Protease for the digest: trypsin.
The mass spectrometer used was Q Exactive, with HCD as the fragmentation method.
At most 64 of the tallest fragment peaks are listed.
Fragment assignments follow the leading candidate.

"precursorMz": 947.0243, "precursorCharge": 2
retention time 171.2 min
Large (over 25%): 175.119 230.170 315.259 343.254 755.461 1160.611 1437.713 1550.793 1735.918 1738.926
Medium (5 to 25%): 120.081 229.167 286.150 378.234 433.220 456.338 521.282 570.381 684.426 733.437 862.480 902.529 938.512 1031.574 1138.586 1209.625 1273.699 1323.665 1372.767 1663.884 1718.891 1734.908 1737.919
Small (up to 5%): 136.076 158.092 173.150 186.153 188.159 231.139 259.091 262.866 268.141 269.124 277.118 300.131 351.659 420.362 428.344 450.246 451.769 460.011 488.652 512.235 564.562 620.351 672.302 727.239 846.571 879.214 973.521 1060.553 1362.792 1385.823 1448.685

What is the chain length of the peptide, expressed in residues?
Peptide length = 14 residues.

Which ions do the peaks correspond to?
y1 +R (175.12), y3 +FQ (450.25), y4 +A (521.28), y5 +V (620.35), y6 +L (733.44), y7 +E (862.48), y9 +FE (1138.59), y10 +A (1209.63), y11 +N (1323.67), y12 +N (1437.71), y13 +L (1550.79), b1 +[+229.1629]-L (343.25), b2 +L (456.34), b3 +N (570.38), b4 +N (684.43), b5 +A (755.46), b6 +F (902.53), b7 +E (1031.57), b8 +E (1160.61), b9 +L (1273.70), b10 +V (1372.77), y1-NH3 (158.09), y2-NH3 (286.15), y3-NH3 (433.22), a1 (315.26), a2 (428.34), precursor-NH3²⁺ (938.51), internal-EE (259.09), internal-FE (277.12), internal-NNA (300.13), imm F (120.08), whole tag (230.17)

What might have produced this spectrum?
[+229.1629]-LLNNAFEELVAFQR
Match confidence: 99%
Other contenders: none found

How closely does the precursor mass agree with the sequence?
Calculated m/z 947.0252 implies an error of -1.0 ppm.